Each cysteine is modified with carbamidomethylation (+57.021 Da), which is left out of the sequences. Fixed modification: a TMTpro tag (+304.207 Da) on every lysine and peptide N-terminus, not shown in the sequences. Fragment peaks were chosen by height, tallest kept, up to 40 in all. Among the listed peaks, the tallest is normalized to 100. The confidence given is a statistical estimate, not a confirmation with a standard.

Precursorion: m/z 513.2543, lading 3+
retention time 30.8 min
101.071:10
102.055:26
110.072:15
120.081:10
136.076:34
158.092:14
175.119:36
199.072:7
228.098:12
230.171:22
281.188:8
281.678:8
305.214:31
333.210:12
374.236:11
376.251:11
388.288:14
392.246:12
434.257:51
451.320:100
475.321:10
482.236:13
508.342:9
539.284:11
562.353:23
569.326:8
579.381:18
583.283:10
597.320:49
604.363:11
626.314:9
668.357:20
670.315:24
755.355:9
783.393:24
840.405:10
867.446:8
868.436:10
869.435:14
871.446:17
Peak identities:
102.06 imm E
136.08 imm Y
158.09 y1-17
175.12 y1
305.21 cleaved tag
392.25 b1
482.24 y4
539.28 b2
583.28 y5
626.31 b3
670.32 y6
755.36 b4
783.39 y7
868.44 b5
Best match: SM[+15.9949]SELSTGYSR
Chance of being right: 0.99
Not ruled out: none
Modifications: oxidation on M2
Chemical formula: C57[13C]7H105N15[15N]2O24S
Theoretical neutral mass: 1536.7415 Da
Matched intensity: 35%
Bond coverage: 8 of 10
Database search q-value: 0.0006
From protein: Alkaline/neutral invertase CINV1 (CINV1, Q9LQF2)
Location: 44-54
Taxon: Arabidopsis thaliana
Residues whose order the peaks leave open: G8-S10

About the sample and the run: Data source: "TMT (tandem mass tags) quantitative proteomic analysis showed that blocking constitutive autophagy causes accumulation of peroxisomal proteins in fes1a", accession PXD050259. The sample was sourced from Arabidopsis thaliana. Experimental condition: material: seedlings; medium: MS solid medium. Proteins were subjected to digestion with trypsin. Which instrument and fragmentation? Q Exactive HF and HCD.